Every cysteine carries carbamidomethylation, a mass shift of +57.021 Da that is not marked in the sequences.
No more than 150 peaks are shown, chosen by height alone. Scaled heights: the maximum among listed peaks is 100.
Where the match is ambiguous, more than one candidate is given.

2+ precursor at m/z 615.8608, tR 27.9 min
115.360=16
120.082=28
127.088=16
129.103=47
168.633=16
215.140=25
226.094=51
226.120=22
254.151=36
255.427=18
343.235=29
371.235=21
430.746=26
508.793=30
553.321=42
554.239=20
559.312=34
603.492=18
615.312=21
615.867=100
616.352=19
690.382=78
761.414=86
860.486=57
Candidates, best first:
* LTGVVAHGLAHR	high, 99%
PTMs: none; Molecular formula: C54H91N19O14; Monoisotopic mass: 1229.6993 Da; Mass error: +6.3 ppm; Backbone bonds with an ion: 6 of 11; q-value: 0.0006; From protein: Hemoglobin subunit beta-1-like (LOC110078124, A0A6J0TGC1); Species: Pogona vitticeps
Annotation: 215.14 -> b2+, 254.15 -> b3-H2O+, 343.24 -> a4+, 371.24 -> b4+, 430.75 -> y8++, 508.79 -> y10++, 553.32 -> y5+, 559.31 -> y11++, 690.38 -> y6+, 761.41 -> y7+, 860.49 -> y8+

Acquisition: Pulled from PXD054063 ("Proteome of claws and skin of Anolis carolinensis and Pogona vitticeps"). The study's record names Anolis carolinensis and Pogona vitticeps. The sample: material: back skin. The peptides result from digestion with trypsin. For these measurements the instrument was Orbitrap Exploris 480 and fragmentation was done by HCD.